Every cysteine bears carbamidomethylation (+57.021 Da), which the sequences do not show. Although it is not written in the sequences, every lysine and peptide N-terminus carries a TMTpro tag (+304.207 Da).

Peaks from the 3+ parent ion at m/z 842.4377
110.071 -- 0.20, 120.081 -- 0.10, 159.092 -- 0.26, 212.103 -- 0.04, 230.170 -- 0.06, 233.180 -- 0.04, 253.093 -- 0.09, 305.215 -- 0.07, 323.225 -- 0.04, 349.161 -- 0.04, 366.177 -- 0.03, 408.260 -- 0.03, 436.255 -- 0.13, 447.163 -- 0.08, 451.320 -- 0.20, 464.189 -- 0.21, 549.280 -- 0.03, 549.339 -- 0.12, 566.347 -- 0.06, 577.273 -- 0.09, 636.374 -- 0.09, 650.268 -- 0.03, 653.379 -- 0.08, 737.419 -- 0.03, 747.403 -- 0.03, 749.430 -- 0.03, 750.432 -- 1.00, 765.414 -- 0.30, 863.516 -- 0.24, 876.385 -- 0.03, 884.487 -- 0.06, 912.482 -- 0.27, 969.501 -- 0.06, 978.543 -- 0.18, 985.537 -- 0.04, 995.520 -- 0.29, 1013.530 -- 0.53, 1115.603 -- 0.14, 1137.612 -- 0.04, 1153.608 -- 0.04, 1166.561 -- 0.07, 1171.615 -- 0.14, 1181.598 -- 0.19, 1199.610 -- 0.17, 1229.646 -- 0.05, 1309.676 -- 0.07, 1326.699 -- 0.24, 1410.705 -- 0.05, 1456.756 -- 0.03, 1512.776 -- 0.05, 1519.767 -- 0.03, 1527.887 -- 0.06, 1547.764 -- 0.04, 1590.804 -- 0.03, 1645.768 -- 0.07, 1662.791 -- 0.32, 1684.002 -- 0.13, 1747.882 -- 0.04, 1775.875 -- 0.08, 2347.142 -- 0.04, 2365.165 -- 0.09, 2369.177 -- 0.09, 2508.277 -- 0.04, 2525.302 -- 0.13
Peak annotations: y4 at 750.432 | b6 at 1013.530 | b11 at 1662.791 | b4 at 765.414 | b6-H2O at 995.520 | b5 at 912.482 | W immonium at 159.092 | y5 at 863.516 | y9 at 1326.699 | int. PNHD at 464.189 | H immonium at 110.071 | y1 at 451.320 | b7-H2O at 1181.598 | y6 at 978.543 | b7 at 1199.610 | y7 at 1115.603 | a7 at 1171.615 | precursor at 2525.302 | b1 at 436.255 | b2 at 549.339 | F immonium at 120.081 | b3 at 636.374 | int. HD at 253.093 | int. PNHDL at 577.273 | b12 at 1775.875 | y3 at 653.379 | b11-NH3 at 1645.768 | y9-NH3 at 1309.676 | tag ion at 305.215 | y2 at 566.347 | a5 at 884.487 | y10 at 1512.776 | y8 at 1229.646 | b9 at 1410.705 | b10 at 1547.764 | a6 at 985.537 | int. PNH at 349.161 | int. PN at 212.103 | a12 at 1747.882 | a10 at 1519.767 | int. HDL at 366.177 | a4 at 737.419 | a1 at 408.260 | b4-H2O at 747.403
Proposed peptide: MISEFTWPNHDLPSDK 99%
Mods: only the fixed ones
Calculated mass: 2524.2917 Da
Precursor mass error: -0.2 ppm
Bonds covered: 15 of 15
From protein: Unconventional myosin-Id (Myo1d, Q63357)
Protein positions: 641-656
Taxon: Rattus norvegicus
Order not fixed by the main ion series: none

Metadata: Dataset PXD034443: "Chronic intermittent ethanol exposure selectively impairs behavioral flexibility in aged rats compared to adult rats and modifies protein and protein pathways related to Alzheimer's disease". The sample was sourced from Rattus norvegicus. Sample details: material: hippocampus; time: young adult (8 weeks old at start); tmt mix: ethanol gavage and water gavage rats; fraction: 5. The protease used was trypsin. Data acquired on Q Exactive HF.